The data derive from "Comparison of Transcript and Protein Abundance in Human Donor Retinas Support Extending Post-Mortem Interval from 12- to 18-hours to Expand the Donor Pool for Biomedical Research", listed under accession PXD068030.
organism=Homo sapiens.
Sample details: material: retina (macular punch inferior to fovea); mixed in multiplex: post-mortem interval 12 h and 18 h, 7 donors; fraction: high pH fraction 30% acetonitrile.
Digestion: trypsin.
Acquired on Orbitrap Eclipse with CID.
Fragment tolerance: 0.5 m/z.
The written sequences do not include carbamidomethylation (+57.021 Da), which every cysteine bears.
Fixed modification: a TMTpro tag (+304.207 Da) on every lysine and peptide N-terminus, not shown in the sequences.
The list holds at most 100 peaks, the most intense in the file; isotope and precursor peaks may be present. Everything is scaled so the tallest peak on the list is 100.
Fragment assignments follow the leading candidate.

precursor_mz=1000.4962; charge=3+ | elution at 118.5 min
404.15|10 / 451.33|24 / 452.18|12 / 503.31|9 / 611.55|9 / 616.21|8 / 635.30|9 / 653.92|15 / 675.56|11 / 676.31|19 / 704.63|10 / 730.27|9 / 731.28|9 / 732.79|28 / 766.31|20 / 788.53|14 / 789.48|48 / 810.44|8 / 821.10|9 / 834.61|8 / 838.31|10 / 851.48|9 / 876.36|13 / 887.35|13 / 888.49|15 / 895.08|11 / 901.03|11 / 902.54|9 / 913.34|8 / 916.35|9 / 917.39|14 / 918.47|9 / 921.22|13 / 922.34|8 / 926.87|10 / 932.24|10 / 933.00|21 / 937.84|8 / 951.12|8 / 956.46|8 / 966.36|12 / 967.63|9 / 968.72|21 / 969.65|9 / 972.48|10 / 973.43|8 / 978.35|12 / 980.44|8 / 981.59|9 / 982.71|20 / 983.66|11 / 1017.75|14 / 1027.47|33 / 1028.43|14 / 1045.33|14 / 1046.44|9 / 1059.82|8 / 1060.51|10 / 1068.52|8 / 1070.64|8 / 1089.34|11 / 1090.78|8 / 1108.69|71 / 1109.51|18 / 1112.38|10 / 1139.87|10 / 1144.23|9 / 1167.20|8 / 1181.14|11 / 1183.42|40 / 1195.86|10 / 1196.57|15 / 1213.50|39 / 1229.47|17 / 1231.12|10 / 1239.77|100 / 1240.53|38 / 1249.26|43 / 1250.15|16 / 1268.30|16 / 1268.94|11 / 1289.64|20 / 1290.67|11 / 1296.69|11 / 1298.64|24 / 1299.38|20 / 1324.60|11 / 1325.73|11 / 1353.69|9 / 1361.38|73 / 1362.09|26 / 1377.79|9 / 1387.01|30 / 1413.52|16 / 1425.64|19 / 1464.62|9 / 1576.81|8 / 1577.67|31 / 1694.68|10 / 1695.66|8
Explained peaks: y6 = 635.30 | y7 +M = 766.31 | y9 +TV = 966.36 | y12 +YAV = 1299.38 | y13 +N = 1413.52 | b6 = 1027.47 | b9 +PTV = 1324.60 | b15 2+ = 1017.75 | b18 2+ +TVM = 1183.42 | b19 2+ +I = 1239.77 | b20 2+ +G = 1268.30 | b22 2+ +GE = 1361.38 | b17-H2O 2+ = 1108.69 | b21 2+ or a9 = 1296.69 | b6 13C = 1028.43 | b9 13C = 1325.73
Putative IDs:
1. FPSEYVPTVFDNYAVTVMIGGEPY [0.90]
Formula: C135[13C]7H204N26[15N]2O41S | Bonds covered: 10 of 23 | Protein: Cell division control protein 42 homolog (CDC42, P60953) | Position in protein: 28-51 | Termini: one end was not made by the enzyme | Order taken from the database: F1-V6, P7-V9, F10-D11, Y13-V15, T16-V17, G21-E22, P23-Y24